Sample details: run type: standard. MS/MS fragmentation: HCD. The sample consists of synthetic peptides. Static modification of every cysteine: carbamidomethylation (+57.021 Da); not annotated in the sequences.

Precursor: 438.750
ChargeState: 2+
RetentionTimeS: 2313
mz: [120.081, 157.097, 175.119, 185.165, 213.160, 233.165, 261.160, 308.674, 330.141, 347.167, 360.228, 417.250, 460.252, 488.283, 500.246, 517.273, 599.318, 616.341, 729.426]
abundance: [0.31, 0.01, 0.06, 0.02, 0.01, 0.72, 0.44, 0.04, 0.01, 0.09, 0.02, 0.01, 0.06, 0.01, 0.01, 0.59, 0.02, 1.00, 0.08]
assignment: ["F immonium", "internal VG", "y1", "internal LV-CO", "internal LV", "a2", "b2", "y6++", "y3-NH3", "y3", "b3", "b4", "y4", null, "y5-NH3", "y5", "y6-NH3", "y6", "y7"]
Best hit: FLVGLGDR (99%)
Modifications: none | Measured neutral mass: 875.485 Da | Order taken from the database: G6-D7